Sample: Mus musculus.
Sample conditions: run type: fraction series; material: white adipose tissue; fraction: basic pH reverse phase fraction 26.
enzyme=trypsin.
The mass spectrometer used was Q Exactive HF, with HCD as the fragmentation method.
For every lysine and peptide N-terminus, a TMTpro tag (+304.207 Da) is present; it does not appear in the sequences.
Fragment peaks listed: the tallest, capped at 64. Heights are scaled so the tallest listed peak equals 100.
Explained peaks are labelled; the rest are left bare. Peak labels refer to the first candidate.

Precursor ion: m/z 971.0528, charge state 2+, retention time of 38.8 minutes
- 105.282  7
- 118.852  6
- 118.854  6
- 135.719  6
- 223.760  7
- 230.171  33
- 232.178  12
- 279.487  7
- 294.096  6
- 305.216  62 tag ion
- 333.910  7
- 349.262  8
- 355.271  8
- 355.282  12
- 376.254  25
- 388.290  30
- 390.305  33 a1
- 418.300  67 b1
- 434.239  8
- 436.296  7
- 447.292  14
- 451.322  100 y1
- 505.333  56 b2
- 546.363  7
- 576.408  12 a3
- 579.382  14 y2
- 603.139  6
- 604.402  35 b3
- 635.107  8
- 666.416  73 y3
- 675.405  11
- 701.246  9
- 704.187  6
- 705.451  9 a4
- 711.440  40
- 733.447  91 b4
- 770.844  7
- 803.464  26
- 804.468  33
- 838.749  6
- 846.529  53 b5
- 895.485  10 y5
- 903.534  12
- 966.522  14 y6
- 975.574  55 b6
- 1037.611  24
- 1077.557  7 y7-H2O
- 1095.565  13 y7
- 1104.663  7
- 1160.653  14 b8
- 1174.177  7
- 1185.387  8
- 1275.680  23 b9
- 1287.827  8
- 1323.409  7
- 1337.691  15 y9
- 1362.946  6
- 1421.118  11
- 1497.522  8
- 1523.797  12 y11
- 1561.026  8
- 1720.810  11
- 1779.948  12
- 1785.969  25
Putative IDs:
#1 LSVELEANDSQK, 99%
Formula: C71[13C]14H143N17[15N]4O29; Theoretical neutral mass: 1940.0712 Da; Backbone bonds with an ion: 11 of 11; From protein: Protein EFR3 homolog A (Efr3a, Q8BG67); Location: 347-358; Measured neutral mass: 1940.091 Da